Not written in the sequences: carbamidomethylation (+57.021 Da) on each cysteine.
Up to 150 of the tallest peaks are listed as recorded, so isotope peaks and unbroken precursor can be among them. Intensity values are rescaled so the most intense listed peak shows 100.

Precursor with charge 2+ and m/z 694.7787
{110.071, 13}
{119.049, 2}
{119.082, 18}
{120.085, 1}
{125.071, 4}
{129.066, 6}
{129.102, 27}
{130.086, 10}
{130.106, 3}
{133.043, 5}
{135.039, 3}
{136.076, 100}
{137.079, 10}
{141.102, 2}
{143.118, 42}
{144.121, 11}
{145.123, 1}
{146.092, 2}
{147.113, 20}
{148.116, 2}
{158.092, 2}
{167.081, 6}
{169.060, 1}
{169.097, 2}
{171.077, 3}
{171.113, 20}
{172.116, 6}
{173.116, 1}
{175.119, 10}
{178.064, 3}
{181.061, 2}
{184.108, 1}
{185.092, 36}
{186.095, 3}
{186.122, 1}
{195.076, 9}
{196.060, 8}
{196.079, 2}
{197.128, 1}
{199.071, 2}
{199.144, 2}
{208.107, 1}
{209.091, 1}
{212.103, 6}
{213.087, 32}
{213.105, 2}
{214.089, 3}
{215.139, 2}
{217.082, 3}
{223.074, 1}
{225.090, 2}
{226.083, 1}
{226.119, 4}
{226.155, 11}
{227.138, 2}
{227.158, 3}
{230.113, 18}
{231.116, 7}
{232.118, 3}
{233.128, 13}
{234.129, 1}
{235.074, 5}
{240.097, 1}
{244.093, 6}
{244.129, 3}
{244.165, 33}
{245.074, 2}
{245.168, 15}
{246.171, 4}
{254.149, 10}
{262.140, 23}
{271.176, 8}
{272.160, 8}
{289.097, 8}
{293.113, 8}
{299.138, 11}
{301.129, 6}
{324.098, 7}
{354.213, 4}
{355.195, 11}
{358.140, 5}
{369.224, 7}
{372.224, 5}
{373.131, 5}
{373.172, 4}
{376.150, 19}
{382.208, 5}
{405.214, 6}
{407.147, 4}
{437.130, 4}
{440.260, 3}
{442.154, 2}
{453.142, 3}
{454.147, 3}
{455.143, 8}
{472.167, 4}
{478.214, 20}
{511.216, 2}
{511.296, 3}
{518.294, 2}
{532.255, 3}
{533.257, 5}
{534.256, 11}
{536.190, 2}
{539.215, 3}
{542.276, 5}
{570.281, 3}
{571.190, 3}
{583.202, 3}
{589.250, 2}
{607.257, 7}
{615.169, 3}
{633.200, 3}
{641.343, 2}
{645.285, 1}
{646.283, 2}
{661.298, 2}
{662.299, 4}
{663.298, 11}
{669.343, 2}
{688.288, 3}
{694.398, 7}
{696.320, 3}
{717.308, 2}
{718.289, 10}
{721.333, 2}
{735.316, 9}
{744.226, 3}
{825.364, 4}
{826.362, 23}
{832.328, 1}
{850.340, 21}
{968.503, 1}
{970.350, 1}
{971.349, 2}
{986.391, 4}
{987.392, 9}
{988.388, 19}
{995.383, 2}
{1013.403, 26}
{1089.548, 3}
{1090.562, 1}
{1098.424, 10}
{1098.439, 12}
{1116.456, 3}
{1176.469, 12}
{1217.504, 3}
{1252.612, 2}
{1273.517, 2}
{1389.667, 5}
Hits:
1) DPYYDQESEDK - 99%
Mods: none
Formula: C59H81N13O26
Precursor mass error: +0.9 ppm
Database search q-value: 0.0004
Ions assigned:
- 147.113: y_1
- 262.140: y_2
- 478.214: y_4
- 607.257: y_5
- 735.316: y_6
- 850.340: y_7
- 1013.403: y_8
- 1176.469: y_9
- 1273.517: y_10
- 213.087: b_2
- 376.150: b_3
- 539.215: b_4
- 129.102: y_1-H2O
- 130.086: y_1-NH3
- 244.129: y_2-H2O
- 373.172: y_3-H2O
- 589.250: y_5-H2O
- 717.308: y_6-H2O
- 718.289: y_6-NH3
- 832.328: y_7-H2O
- 195.076: b_2-H2O
- 358.140: b_3-H2O
- 185.092: a_2
- 511.216: a_4
- 136.076: immonium Y
- 130.106: y_1-H2O M+1
- 137.079: immonium Y M+1
- 148.116: y_1 M+1
- 186.095: a_2 M+1
- 196.079: b_2-H2O M+1
- 214.089: b_2 M+1

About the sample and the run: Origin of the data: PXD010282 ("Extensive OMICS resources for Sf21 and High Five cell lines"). The study covers Spodoptera frugiperda and Trichoplusia ni. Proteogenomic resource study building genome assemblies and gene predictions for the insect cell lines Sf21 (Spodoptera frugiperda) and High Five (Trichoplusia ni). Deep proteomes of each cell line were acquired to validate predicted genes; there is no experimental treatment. Sample details: strain: Sf21; material: cells; extract: tryptic peptides, high pH reversed-phase prefractionated; method: MaxQuant Andromeda peak list, HCD FTMS. Digestion protease: trypsin. Where isotope peaks gave a fragment's charge, it was converted to its singly charged m/z.